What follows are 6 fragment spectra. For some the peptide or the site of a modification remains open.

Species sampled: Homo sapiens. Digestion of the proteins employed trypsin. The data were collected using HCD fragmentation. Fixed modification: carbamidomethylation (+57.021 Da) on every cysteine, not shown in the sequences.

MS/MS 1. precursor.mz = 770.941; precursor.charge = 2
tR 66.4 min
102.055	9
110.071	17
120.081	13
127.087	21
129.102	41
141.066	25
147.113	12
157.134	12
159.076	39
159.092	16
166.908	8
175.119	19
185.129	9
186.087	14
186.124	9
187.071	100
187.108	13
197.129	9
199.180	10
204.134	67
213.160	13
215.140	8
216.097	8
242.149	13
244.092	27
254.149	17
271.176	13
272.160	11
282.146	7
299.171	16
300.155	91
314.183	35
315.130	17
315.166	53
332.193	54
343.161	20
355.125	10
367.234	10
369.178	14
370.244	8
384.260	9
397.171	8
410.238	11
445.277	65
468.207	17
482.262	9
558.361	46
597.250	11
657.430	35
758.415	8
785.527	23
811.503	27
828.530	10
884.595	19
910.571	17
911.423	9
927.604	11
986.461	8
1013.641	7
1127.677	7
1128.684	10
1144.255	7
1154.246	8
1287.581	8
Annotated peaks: 187.07 is b2, 300.16 is b3, 204.13 is y2, 445.28 is y4, 332.19 is y3, 315.17 is y3-NH3, 558.36 is y5, 129.10 is y1-H2O, 159.08 is a2, 657.43 is y6, 314.18 is y3-H2O, 244.09 is int NE, 811.50 is y7-NH3, 343.16 is int NEV, 468.21 is b5-NH3, 910.57 is y8-NH3, 315.13 is int ANE, 299.17 is int LAN, 186.09 is int AN, 187.11 is y2-NH3, 242.15 is int LQ, 271.18 is int VK[+43.0058], 213.16 is int VL, 147.11 is y1, 157.13 is int LA-CO, 597.25 is b6-NH3, 272.16 is a3, 927.60 is y8, 828.53 is y7, 185.13 is int LA, 102.06 is immonium E, 384.26 is int K[+43.0058]VL, 186.12 is y2-H2O, 370.24 is int VK[+43.0058]V, 216.10 is int NE-CO, 282.15 is b3-H2O
Assignment: GELANEVK[+43.0058]VLLQGK 75%; or [+43.0058]-GELANEVKVLLQGK 20%
Protein: Myosin-9 (MYH9, P35579); Measured neutral mass: 1539.867 Da

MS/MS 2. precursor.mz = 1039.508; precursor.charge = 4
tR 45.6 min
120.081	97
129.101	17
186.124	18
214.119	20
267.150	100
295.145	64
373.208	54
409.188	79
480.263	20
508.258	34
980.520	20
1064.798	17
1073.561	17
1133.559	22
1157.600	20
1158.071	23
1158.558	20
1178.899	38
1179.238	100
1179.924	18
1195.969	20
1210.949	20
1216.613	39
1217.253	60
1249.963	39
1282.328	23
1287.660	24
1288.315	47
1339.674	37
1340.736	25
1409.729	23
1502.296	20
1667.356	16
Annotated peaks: 1179.24 is y30³⁺ isotope, 267.15 is a2, 120.08 is immonium F, 409.19 is b3, 295.15 is b2, 373.21 is y3, 1216.61 is y31³⁺, 1178.90 is y30³⁺, 1339.67 is y11, 508.26 is b4, 480.26 is a4, 214.12 is int NV, 186.12 is int GK, 129.10 is y1-H2O
Assignment: FFNVLTTNTDGKIEFISTM[+15.9949]EGYKYPVYGVQWHPEK 60%; or none of these 40%
Measured neutral mass: 4154.003 Da

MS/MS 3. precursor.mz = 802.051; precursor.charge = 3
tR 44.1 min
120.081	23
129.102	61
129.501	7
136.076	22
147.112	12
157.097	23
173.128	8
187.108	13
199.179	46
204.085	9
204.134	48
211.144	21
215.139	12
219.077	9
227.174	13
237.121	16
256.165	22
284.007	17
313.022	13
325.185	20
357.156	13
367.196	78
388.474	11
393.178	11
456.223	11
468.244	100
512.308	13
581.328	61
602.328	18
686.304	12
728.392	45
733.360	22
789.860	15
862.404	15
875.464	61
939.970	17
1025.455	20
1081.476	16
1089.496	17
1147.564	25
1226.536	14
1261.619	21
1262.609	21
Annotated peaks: 468.24 is y4, 367.20 is y3, 129.10 is a2, 875.46 is y7, 581.33 is y5, 204.13 is y2, 728.39 is y6, 120.08 is immonium F, 157.10 is b2, 256.17 is b3, 136.08 is immonium Y, 1261.62 is y11, 325.19 is b4-H2O, 187.11 is y2-NH3, 215.14 is int IT, 147.11 is y1, 456.22 is b5-H2O
Assignment: GVVSMANNGPNTNGSQFFITYGK isolated at M+1 65%; or GVVSMANN[+0.9840]GPNTNGSQFFITYGK 10%; or GVVSMANNGPNTN[+0.9840]GSQFFITYGK 5%; or none of these 20%
Protein: Peptidyl-prolyl cis-trans isomerase-like 3 (PPIL3, Q9H2H8); Measured neutral mass: 2403.131 Da (M+1 peak)

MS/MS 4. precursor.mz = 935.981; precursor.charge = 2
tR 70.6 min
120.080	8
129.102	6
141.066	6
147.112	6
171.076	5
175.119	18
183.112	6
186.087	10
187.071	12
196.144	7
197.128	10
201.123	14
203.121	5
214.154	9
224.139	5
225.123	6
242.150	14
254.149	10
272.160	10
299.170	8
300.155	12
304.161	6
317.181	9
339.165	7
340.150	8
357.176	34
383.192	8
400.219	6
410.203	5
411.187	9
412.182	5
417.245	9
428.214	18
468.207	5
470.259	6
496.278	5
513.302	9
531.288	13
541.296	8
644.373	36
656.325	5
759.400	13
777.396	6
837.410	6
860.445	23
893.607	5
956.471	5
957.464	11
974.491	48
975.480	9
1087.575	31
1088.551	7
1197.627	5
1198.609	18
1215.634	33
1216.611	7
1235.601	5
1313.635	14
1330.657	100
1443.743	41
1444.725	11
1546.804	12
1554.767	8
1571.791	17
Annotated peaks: 1330.66 is y11, 974.49 is y8, 1443.74 is y12, 644.37 is y5, 357.18 is int N[+0.9840]LQ, 1215.63 is y10, 1087.58 is y9, 860.45 is y7, 428.21 is b4, 175.12 is y1, 1198.61 is y10-NH3, 1571.79 is y13, 1313.64 is y11-NH3, 242.15 is int LQ, 531.29 is y4, 759.40 is y6, 187.07 is b2, 300.16 is b3, 957.46 is y8-NH3, 272.16 is a3, 513.30 is a5, 214.15 is int LQ-CO, 411.19 is b4-NH3, 417.25 is y3, 1554.77 is y13-NH3, 541.30 is b5, 400.22 is y3-NH3, 304.16 is y2, 777.40 is y13-H2O²⁺, 470.26 is int N[+0.9840]LQI, 656.33 is b6, 410.20 is b4-H2O, 956.47 is y8-H2O, 1197.63 is y10-H2O
Assignment: AN[+0.9840]LQIDQINTDLNLER 98%
Elemental formula: C78H131N23O30; Protein: Myosin-9 (MYH9, P35579); Measured neutral mass: 1869.947 Da

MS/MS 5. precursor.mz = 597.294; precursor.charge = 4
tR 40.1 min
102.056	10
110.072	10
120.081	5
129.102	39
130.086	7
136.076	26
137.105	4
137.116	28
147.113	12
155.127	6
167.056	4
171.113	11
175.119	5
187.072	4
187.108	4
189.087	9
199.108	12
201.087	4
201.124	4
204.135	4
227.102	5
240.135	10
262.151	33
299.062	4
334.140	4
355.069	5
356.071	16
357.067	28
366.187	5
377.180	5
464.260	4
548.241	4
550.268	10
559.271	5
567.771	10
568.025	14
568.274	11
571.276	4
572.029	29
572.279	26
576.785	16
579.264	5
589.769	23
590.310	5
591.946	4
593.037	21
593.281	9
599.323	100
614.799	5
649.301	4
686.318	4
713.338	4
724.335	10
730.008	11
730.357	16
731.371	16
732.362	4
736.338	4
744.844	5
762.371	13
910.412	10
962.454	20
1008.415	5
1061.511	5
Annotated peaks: 262.15 is y2, 572.03 is y19⁴⁺, 572.28 is y19⁴⁺ isotope, 593.04 is p-NH3⁴⁺, 731.37 is y6, 762.37 is y19³⁺, 199.11 is b2, 171.11 is a2, 730.01 is y18³⁺, 550.27 is y9-H2O²⁺, 102.06 is immonium E, 175.12 is y1, 559.27 is y9²⁺, 744.84 is y12²⁺, 377.18 is y3, 614.80 is y10-NH3²⁺, 366.19 is y6²⁺, 649.30 is y16³⁺, 571.28 is b10²⁺, 736.34 is y12-NH3²⁺
Assignment: TPLEKEEAENQEEKPEKN[+0.9840]SR 99%
Elemental formula: C98H160N28O41; Protein: Chromodomain-helicase-DNA-binding protein 3 (CHD3, Q12873); Measured neutral mass: 2385.147 Da

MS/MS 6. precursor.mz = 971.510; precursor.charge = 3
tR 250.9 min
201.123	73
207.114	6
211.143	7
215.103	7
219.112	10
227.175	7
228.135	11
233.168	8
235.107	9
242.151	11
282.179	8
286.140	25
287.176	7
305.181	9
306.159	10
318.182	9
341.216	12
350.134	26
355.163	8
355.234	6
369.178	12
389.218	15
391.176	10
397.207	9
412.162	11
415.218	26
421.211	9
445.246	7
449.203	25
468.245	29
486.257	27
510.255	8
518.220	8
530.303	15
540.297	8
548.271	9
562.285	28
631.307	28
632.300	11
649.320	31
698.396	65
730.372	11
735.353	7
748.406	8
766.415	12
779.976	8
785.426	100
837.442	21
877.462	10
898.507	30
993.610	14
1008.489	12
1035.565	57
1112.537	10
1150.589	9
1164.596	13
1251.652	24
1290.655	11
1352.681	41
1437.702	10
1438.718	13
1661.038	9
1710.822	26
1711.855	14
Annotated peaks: 785.43 is y8, 201.12 is b2, 698.40 is y7, 1035.57 is y10, 1352.68 is y13, 649.32 is b6, 898.51 is y9, 468.25 is b5-H2O, 631.31 is b6-H2O, 486.26 is b5, 350.13 is int DAY, 1710.82 is y17, 415.22 is b4, 286.14 is int VDA, 449.20 is int VDAY, 1251.65 is y12, 530.30 is y5, 341.22 is int LLN, 730.37 is b7-H2O, 228.14 is int LN, 1150.59 is y11, 397.21 is b4-H2O, 235.11 is int AY, 282.18 is b3-H2O, 215.10 is int VD, 227.18 is int LL, 207.11 is int AY-CO
Assignment: SIVDAYVLLNLGDSVTTDHISPAGNIAR isolated at M+1 90%
Elemental formula: C127H207N35O43; Protein: Cytoplasmic aconitate hydratase (ACO1, P21399); Measured neutral mass: 2911.508 Da (M+1 peak)